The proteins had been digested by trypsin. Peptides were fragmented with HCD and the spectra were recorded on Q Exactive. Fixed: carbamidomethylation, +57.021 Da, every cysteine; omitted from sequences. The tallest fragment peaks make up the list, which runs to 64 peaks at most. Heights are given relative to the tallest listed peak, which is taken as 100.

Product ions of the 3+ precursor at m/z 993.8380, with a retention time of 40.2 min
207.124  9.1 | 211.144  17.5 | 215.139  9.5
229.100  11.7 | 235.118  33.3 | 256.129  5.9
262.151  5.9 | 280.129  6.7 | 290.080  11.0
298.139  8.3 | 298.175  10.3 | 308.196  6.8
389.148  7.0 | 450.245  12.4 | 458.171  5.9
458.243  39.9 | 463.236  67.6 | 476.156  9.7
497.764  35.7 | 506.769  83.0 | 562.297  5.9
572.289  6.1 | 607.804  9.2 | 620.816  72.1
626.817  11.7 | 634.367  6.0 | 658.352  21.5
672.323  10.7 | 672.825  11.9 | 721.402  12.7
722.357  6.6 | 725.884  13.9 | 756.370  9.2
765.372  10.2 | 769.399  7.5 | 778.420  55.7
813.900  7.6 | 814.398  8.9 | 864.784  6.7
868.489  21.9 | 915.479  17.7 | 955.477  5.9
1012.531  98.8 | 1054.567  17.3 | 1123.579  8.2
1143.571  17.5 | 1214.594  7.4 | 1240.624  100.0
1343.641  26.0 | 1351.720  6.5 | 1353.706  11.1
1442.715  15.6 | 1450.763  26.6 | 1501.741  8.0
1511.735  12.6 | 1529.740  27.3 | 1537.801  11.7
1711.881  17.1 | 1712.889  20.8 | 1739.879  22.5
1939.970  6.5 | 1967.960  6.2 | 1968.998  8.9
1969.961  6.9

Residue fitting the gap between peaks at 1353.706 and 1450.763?
The peaks are 97.057 apart, matching proline (P) with residue mass 97.053.

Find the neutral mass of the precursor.
A neutral mass of 2978.492 Da follows from (m/z − 1.00728) × 3.

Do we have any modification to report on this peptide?
Negative.

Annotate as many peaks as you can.
450.245 [y3 +FQR]; 634.367 [y5 +AI]; 721.402 [y6 +S]; 778.420 [y7 +G]; 915.479 [y8 +H]; 458.243 [y8++]; 1012.531 [y9 +P]; 506.769 [y9++]; 1143.571 [y10 +M]; 572.289 [y10++]; 1240.624 [y11 +P]; 620.816 [y11++]; 1353.706 [y12 +L]; 1450.763 [y13 +P]; 725.884 [y13++]; 1537.801 [y14 +S]; 769.399 [y14++]; 658.352 [b6]; 868.489 [b8 +PI]; 1054.567 [b9 +W]; 1214.594 [b10 +C]; 607.804 [b10++]; 1343.641 [b11 +E]; 672.323 [b11++]; 1442.715 [b12 +V]; 1529.740 [b13 +S]; 765.372 [b13++]; 813.900 [b14++ +P]; 1739.879 [b15 +L]; 1967.960 [b17 +PM]; 497.764 [y9-H2O++]; 256.129 [b3-H2O]; 1511.735 [b13-H2O]; 756.370 [b13-H2O++]; 1501.741 [a13]; 1711.881 [a15]; 1939.970 [a17]; 207.124 [PH-CO internal]; 211.144 [PI internal]; 229.100 [PM internal]; 235.118 [PH internal]; 290.080 [CE internal]; 298.175 [SPL internal]; 308.196 [PLP internal]; 389.148 [CEV internal]; 476.156 [WCE internal]; 672.825 [b11++ isotope]; 814.398 [b14++ isotope]; 1712.889 [a15 isotope]

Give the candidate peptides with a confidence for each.
* ATTDIRPIWCEVSPLPMPHGSAIFQR (firm, 99%)

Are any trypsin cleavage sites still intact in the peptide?
None.

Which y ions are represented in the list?
y3, y5, y6, y7, y8, y9, y10, y11, y12, y13 and y14.

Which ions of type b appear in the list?
b6, b8, b9, b10, b11, b12, b13, b14, b15 and b17.